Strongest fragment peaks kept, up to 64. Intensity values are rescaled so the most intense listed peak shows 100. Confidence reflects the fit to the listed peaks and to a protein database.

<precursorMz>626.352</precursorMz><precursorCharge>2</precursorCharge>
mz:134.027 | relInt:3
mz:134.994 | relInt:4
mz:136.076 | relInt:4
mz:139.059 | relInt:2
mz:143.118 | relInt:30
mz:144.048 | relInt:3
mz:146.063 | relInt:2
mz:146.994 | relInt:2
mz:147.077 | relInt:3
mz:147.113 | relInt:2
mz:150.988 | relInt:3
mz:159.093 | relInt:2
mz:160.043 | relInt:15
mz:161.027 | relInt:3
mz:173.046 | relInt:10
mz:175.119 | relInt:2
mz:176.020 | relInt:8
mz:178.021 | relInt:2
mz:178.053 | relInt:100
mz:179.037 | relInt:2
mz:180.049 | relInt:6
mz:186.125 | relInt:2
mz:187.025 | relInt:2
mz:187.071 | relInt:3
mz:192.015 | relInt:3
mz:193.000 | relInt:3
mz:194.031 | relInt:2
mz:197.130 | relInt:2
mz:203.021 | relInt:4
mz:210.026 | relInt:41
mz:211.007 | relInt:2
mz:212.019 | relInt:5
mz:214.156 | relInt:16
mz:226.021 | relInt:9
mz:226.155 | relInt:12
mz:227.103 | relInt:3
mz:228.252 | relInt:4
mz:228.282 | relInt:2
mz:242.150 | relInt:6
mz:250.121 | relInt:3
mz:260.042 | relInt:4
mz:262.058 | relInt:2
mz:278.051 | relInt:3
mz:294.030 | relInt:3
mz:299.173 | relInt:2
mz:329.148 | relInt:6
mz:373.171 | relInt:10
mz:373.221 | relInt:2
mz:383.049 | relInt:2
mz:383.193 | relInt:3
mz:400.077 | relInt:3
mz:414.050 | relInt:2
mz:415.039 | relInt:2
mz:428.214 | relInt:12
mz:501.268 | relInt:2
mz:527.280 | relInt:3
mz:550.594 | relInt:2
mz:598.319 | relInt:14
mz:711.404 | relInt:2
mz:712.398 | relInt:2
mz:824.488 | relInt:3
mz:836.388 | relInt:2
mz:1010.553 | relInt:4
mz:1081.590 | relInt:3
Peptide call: [Carbamidomethyl]-LAGELLPKPEQ (90%)
Mods: carbamidomethylation on the N-terminus; Chemical formula: C56H94N14O18; Calculated mass: 1250.6871 Da; From protein: Probable serine/threonine-protein kinase kinX (LOC112459079, A0A6J1QDG5)
Fragment annotation:
y1+ +Q 147.077
y3+ +PE 373.171
y4+ +K 501.268
y5+ +P 598.319
y6+ +L 711.404
y7+ +L 824.488
y9+ +GE 1010.553
y10+ +A 1081.590
b2+ +[Carbamidomethyl]-LA 242.150
b3+ +G 299.173
b4+ +E 428.214
a1+ 143.118
a2+ 214.156

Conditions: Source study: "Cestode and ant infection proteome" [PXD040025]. Sample from Temnothorax nylanderi. Digestion: trypsin. Fragmentation: HCD; instrument: Q Exactive HF.